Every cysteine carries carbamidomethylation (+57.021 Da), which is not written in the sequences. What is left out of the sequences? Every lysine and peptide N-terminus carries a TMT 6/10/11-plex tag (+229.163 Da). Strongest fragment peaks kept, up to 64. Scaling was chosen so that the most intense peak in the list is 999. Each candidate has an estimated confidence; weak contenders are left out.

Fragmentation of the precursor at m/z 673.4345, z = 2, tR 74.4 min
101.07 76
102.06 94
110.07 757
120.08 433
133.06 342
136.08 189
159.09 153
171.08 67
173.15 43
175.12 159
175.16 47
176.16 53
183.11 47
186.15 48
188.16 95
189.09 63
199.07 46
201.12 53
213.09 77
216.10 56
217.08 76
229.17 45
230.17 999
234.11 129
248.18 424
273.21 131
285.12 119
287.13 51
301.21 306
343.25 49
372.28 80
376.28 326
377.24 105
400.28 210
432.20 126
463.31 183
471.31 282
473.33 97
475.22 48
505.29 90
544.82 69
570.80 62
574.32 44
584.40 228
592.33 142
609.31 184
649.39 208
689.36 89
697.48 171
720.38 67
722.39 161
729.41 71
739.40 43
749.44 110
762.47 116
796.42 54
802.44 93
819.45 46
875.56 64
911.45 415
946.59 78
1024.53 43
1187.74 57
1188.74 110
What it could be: {"AVALLWSK": 0.99}
PTMs: only the fixed ones
Precursor mass error: +0.7 ppm
Neutral mass: 1344.854 Da
Annotation: W immonium = 159.09 | intact tag = 230.17 | a1 = 273.21 | b1 = 301.21 | a2 = 372.28 | y1 = 376.28 | b2 = 400.28 | y2 = 463.31 | b3 = 471.31 | b4 = 584.40 | y3 = 649.39 | b5 = 697.48 | y4 = 762.47 | y5 = 875.56 | y6 = 946.59

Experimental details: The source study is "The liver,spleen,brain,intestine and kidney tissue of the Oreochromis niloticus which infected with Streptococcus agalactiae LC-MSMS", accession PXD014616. Material from Oreochromis niloticus niloticus was analysed. The sample: fraction: 10. Proteolysis was carried out with trypsin. Spectra from Q Exactive, fragmentation method HCD.